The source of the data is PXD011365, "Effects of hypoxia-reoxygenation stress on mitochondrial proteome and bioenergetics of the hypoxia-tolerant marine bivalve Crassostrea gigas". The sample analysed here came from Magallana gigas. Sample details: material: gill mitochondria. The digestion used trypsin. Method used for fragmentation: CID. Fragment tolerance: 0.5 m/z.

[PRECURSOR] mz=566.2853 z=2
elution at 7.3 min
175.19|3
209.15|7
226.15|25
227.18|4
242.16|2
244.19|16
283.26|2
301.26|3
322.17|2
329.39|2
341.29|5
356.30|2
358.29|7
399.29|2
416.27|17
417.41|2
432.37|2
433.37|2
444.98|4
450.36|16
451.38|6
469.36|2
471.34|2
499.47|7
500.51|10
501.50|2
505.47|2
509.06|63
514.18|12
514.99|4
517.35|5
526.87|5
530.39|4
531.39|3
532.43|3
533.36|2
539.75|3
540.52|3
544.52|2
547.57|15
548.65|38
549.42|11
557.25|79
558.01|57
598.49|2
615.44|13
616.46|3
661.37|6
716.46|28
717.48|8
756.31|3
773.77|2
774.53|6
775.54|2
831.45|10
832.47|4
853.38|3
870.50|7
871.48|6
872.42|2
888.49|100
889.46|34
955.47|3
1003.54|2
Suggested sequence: DKGDTGSINPK
Confidence: 0.99
Elemental formula: C46H78N14O19; Precursor mass error: -0.6 ppm; Share of listed intensity explained: 62%; Backbone bonds with an ion: 7 of 10; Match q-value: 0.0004; Precursor neutral mass: 1130.556 Da; Residues whose order the peaks leave open: G6-S7, N9-K11
Peak labels: 888.49 y9; 557.25 parent-H2O²⁺; 509.06 y10²⁺; 889.46 y9 isotope; 716.46 y7; 226.15 b2-H2O; 416.27 b4; 244.19 b2 or y2; 615.44 y6; 831.45 y8; 717.48 y7 isotope; 358.29 y3; 661.37 b7; 774.53 b8; 517.35 b5; 341.29 y3-NH3; 832.47 y8 isotope; 616.46 y6 isotope; 756.31 b8-H2O; 301.26 b3; 471.34 y4; 775.54 b8 isotope; 417.41 b4 isotope